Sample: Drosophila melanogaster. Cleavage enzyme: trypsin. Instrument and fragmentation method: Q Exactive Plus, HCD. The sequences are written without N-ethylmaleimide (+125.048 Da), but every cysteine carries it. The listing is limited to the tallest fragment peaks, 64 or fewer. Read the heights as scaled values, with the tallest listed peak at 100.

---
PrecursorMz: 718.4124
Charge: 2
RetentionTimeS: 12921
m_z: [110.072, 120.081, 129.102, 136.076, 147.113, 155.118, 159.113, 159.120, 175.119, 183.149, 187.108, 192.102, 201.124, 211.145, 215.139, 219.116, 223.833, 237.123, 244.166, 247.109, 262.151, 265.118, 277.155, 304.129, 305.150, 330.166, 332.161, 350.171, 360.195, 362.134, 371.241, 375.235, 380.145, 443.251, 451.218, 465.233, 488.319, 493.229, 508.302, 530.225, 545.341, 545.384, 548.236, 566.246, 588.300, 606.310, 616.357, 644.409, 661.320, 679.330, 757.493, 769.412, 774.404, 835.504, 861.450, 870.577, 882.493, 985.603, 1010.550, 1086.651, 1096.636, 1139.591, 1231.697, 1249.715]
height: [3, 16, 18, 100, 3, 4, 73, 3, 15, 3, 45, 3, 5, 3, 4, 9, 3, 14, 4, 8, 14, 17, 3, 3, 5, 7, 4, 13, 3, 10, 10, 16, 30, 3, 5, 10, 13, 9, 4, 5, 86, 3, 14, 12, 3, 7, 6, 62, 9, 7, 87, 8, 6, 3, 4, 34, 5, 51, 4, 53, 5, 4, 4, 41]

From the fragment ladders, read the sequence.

From precursor m/z 718.4124 and charge 2+, the neutral mass comes to 1434.810 Da.

y series, read from the C-terminus, beginning at water plus a proton (19.018):
y1 175.119: +156.101 = R
y2 262.151: +87.032 = S
y3 375.235: +113.084 = L/I
y4 488.319: +113.084 = L/I
y5 545.341: +57.022 = G
y6 644.409: +99.068 = V
y7 757.493: +113.084 = L/I
y8 870.577: +113.084 = L/I
y9 985.603: +115.026 = D
y10 1086.651: +101.048 = T
y11 1249.715: +163.064 = Y
Difference between MH+ and the last y ion: 186.10 = a gap that fits S + V (order open)

Stepping through the b ions from the N-terminus, beginning from a proton (1.007):
b2 187.108: +186.101 = a gap that fits S + V (order open)
b3 350.171: +163.063 = Y
b4 451.218: +101.047 = T
b5 566.246: +115.028 = D
b6 679.330: +113.084 = L/I

Together the steps give [186.101]YTDLLVGLLSR, with each open stretch written as its mass. Each L may be isoleucine.

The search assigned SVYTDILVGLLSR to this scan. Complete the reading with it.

The gap of 186.101 is SV, calculated 186.100.
Peptide mass: 1434.808 Da (calculated).

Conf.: 99%
Fragment assignments: y1 +R 175.119 | y2 +S 262.151 | y3 +L 375.235 | y4 +L 488.319 | y5 +G 545.341 | y6 +V 644.409 | y7 +L 757.493 | y8 +I 870.577 | y9 +D 985.603 | y10 +T 1086.651 | y11 +Y 1249.715 | b2 +SV 187.108 | b3 +Y 350.171 | b4 +T 451.218 | b5 +D 566.246 | b6 +I 679.330 | y11-H2O 1231.697 | y11-H2O^2+ 616.357 | b3-H2O 332.161 | b5-H2O 548.236 | b6-H2O 661.320 | b7-H2O 774.404 | a2 159.113 | internal LS 201.124 | internal YT-CO 237.123 | internal YT-H2O 247.109 | internal YT 265.118 | internal TDI 330.166 | internal YTD-H2O 362.134 | internal YTD 380.145 | internal TDIL 443.251 | internal YTDI 493.229 | imm. Y 136.076